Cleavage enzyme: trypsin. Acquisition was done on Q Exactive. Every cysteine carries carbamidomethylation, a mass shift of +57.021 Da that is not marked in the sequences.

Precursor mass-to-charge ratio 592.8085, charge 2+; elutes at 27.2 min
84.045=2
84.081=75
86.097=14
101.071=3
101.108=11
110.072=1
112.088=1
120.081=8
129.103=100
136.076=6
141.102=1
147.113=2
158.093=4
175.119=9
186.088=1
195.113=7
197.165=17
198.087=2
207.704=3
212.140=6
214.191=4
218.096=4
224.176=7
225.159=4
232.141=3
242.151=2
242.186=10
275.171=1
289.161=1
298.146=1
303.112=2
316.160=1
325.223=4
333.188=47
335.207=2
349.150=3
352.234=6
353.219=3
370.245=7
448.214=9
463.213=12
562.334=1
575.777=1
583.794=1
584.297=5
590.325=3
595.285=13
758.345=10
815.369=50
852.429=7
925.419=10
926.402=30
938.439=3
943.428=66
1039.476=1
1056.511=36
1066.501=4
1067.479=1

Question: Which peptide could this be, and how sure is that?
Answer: KIQGYFDTGR
Assignment confidence: confident

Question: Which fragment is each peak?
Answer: y(1) = 175.119 | y(2) = 232.141 | y(3) = 333.188 | y(4) = 448.214 | y(5) = 595.285 | y(5)^2 = 298.146 | y(6) = 758.345 | y(7) = 815.369 | y(8) = 943.428 | y(9) = 1056.511 | b(2) = 242.186 | b(3) = 370.245 | b(5) = 590.325 | b(7) = 852.429 | y(1)-17 = 158.093 | y(3)-17 = 316.160 | y(8)-18 = 925.419 | y(8)-17 = 926.402 | y(8)-18^2 = 463.213 | y(9)-17 = 1039.476 | b(2)-18 = 224.176 | b(2)-17 = 225.159 | b(3)-18 = 352.234 | b(3)-17 = 353.219 | a(1) = 101.108 | a(2) = 214.191 | a(5) = 562.334 | p-17^2 = 584.297 | internal-QG = 186.088 | internal-IQ = 242.151 | internal-QGY = 349.150 | immonium Q-17 = 84.045 | immonium K-17 = 84.081 | immonium L/I = 86.097 | immonium Q = 101.071 | immonium R-17 = 112.088 | immonium F = 120.081 | immonium Y = 136.076

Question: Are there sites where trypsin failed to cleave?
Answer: 1 (after K1).